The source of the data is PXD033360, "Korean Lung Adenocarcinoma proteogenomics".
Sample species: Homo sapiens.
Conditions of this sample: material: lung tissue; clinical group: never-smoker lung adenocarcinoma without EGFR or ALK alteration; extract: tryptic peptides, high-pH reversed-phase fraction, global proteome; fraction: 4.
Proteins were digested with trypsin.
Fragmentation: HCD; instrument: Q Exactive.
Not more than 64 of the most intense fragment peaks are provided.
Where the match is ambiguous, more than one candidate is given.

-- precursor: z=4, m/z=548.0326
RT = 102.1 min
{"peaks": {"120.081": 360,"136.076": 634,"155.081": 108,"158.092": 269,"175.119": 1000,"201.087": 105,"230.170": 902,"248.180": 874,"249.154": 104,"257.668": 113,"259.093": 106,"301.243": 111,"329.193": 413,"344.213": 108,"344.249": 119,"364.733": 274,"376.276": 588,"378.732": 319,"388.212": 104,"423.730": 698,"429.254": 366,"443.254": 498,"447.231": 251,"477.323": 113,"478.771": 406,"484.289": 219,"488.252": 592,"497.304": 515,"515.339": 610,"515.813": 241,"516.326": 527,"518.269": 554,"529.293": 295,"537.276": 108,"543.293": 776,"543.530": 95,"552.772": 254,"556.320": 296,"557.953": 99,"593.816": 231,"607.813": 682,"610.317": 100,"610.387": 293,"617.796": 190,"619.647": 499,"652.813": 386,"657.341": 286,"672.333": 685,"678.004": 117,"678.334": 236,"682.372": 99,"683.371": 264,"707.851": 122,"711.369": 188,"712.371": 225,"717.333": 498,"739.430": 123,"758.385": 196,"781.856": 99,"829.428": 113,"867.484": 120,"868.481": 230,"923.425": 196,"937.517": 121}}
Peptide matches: {"[TMT6plex]-RQLEEAEEEATRANASR": "high"}
Elemental formula: C85[13C]4H150N29[15N]O34
Mass error: -1.0 ppm
Intensity explained: 60%
Bonds covered: 14 of 16
Fragment annotation:
y1-NH3 158.092
y1 175.119
int. EA 201.087
cleaved tag 230.170
b2-NH3²⁺ 249.154
b2²⁺ 257.668
int. EE 259.093
int. ATR 329.193
b4²⁺ 378.732
y7²⁺ 388.212
y8²⁺ 423.730
b5²⁺ 443.254
y4 447.231
b6²⁺ 478.771
y9²⁺ 488.252
b2-NH3 497.304
y5 518.269
b7²⁺ 543.293
precursor-H2O⁴⁺ 543.530
y10²⁺ 552.772
b12³⁺ 557.953
b8²⁺ 607.813
b3-NH3 610.387
b14³⁺ 619.647
y12²⁺ 652.813
y6-NH3 657.341
b9²⁺ 672.333
b10²⁺ 707.851
y13²⁺ 717.333
b4-NH3 739.430
b11²⁺ 758.385
y14²⁺ 781.856
y8-NH3 829.428
b5-H2O 867.484